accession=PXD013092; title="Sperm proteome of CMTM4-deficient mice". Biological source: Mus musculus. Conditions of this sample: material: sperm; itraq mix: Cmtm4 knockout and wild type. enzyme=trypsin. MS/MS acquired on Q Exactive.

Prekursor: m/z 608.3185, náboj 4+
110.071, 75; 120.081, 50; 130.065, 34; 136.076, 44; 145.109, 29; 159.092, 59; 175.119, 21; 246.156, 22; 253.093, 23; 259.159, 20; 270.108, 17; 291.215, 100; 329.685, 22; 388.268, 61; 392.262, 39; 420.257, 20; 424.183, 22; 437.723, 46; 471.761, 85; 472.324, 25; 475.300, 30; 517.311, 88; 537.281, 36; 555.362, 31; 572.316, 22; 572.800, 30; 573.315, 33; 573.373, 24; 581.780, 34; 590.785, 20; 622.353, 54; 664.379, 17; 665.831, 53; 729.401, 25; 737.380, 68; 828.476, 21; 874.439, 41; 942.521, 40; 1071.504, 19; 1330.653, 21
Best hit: (itraq4)-ERVEAVNMAEGIIHDTETK(itraq4)
Chance of being right: 99%
Elemental formula: C97[13C]6H172N28[15N]2O35S
Precursor mass error: -0.6 ppm
Intensity explained: 55%
Bonds covered: 12 of 18
Protein: Stress-70 protein, mitochondrial (Hspa9, P38647)
Residues whose order the peaks leave open: E1-E4, E10-G11, T16-E17
Annotated peaks:
110.071, 75 H immonium; 120.081, 50 unknown; 130.065, 34 unknown; 136.076, 44 unknown; 145.109, 29 cleaved tag; 159.092, 59 unknown; 175.119, 21 unknown; 246.156, 22 a1; 253.093, 23 internal HD; 259.159, 20 unknown; 270.108, 17 unknown; 291.215, 100 y1; 329.685, 22 b4++; 388.268, 61 unknown; 392.262, 39 y2; 420.257, 20 unknown; 424.183, 22 unknown; 437.723, 46 y6++; 471.761, 85 b7++; 472.324, 25 unknown; 475.300, 30 unknown; 517.311, 88 unknown; 537.281, 36 b8++; 555.362, 31 unknown; 572.316, 22 unknown; 572.800, 30 b9++; 573.315, 33 unknown; 573.373, 24 unknown; 581.780, 34 unknown; 590.785, 20 unknown; 622.353, 54 y4; 664.379, 17 unknown; 665.831, 53 b11++; 729.401, 25 b5; 737.380, 68 y5; 828.476, 21 b6; 874.439, 41 y6; 942.521, 40 b7; 1071.504, 19 unknown; 1330.653, 21 b11